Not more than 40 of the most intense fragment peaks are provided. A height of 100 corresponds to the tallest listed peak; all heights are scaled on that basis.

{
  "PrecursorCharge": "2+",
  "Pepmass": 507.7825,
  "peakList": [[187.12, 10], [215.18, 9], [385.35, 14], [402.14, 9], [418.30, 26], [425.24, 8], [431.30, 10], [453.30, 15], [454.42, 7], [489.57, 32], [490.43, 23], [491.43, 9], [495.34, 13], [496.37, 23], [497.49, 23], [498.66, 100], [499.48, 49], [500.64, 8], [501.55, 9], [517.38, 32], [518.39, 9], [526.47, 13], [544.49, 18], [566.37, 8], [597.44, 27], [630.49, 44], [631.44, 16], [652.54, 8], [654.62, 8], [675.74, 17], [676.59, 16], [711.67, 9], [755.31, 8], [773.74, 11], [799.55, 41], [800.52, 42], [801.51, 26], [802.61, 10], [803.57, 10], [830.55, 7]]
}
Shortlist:
1) VDAVIVGADR (99%)
PTMs: none
Theoretical neutral mass: 1013.5506 Da
Precursor error: -0.1 ppm
Intensity explained: 47%
Backbone bonds with an ion: 5 of 9
Precursor neutral mass: 1013.550 Da
Matched peaks: 187.12: a2, 215.18: b2, 385.35: b4, 418.30: y4, 498.66: p-H2O^2+, 517.38: y5, 518.39: y5 isotope, 597.44: b6, 630.49: y6, 631.44: y6 isotope, 654.62: b7, 800.52: y8, 801.51: y8 isotope

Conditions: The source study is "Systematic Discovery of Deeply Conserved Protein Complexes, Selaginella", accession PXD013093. Taxonomy: Selaginella moellendorffii. Sample conditions: run type: fraction series; material: green tissue; extract: native protein extract, size exclusion chromatography; fraction: SEC fraction 05. The sample was digested using trypsin. The data come from Orbitrap Fusion Lumos. The fragment scans are low resolution (about ±0.5 m/z).